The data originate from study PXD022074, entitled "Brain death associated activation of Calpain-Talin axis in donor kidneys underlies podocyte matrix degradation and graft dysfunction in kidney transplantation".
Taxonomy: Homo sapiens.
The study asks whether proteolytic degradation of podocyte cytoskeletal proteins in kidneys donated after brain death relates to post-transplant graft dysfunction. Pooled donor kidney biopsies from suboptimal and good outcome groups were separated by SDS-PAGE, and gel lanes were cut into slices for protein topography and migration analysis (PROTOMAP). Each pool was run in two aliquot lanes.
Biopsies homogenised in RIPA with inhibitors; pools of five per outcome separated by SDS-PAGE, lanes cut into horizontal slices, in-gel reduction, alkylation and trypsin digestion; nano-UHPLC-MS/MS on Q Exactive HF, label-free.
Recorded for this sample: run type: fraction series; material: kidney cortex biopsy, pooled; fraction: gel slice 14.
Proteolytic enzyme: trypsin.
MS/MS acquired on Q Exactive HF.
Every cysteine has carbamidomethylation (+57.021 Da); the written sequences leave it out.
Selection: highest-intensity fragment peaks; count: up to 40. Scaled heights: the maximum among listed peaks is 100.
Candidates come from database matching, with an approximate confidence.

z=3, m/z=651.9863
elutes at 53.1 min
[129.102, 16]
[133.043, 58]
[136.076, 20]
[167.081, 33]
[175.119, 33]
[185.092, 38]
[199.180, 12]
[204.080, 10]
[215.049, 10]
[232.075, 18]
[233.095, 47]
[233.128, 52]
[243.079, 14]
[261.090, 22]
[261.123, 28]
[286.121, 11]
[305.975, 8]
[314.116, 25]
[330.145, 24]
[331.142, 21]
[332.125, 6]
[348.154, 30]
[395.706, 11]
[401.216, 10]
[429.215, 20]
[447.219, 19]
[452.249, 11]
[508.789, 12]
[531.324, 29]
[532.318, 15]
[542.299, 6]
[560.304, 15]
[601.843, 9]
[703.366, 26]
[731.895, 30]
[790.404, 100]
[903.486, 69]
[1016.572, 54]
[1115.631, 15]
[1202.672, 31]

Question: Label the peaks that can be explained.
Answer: y1 +R = 175.119, y4 +IKD = 531.324, y6 +GD = 703.366, y7 +S = 790.404, y7^2 = 395.706, y8 +I = 903.486, y8^2 = 452.249, y9 +L = 1016.572, y9^2 = 508.789, y10 +V = 1115.631, y11 +S = 1202.672, y11^2 = 601.843, y13^2 +PY = 731.895, b2 +EM = 261.090, b3 +A = 332.125, y3-NH3 = 401.216, b2-H2O = 243.079, b3-H2O = 314.116, a2 = 233.095, internal AC-CO = 204.080, internal AC = 232.075, internal PY-CO = 233.128, internal PY = 261.123, internal PYS-H2O = 330.145, internal PYS = 348.154, internal PYSVL = 560.304, immonium C(cam) = 133.043, immonium Y = 136.076

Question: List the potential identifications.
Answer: EMACPYSVLISGDIKDR - 0.99

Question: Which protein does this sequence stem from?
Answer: Protein FAM98B (FAM98B, Q52LJ0), residues 90 to 106.

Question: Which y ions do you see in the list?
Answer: y1, y4, y6, y7, y8, y9, y10, y11 and y13.

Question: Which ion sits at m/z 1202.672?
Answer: That's y11 at m/z 1202.672, in other words the last 11 residues (SVLISGDIKDR), charge 1+.